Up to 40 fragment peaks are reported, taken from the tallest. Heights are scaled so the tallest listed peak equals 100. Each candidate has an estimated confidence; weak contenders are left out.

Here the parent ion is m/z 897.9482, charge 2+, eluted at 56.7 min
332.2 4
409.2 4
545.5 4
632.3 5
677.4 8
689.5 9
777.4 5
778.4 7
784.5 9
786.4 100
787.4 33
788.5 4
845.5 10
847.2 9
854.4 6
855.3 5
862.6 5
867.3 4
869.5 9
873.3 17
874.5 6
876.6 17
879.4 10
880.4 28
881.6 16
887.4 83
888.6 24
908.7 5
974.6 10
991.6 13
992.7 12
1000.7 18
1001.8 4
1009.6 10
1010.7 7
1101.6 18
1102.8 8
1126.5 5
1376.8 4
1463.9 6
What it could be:
1) C(cam)K(carb)SQFTITPGSEQIR (55%)
2) (carb)-C(cam)KSQFTITPGSEQIR (35%)
Protein's organism: Mus musculus
Neutral mass: 1793.882 Da
Assigned peaks (top candidate): {"b2": 332.2, "y4": 545.5, "y5": 632.3, "b5-NH3": 677.4, "y6": 689.5, "b6-H2O": 777.4, "b6-NH3": 778.4, "y7": 786.4, "y7+i": 787.4, "y8-H2O": 869.5, "y8": 887.4, "y8+i": 888.6, "b7": 908.7, "b8-H2O": 991.6, "y9": 1000.7, "y9+i": 1001.8, "b8": 1009.6, "b8+i": 1010.7, "y10": 1101.6, "y12": 1376.8, "y13": 1463.9}

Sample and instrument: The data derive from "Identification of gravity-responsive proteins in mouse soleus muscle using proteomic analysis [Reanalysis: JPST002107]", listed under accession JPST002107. Taxon: Mus musculus. Experimental condition: strain: C57BL/6J; material: soleus muscle; treatment: spaceflight. The proteins were cleaved with trypsin. The measurements were made on LTQ Orbitrap Elite. Fragments were measured at unit resolution, so match them within 0.5 m/z.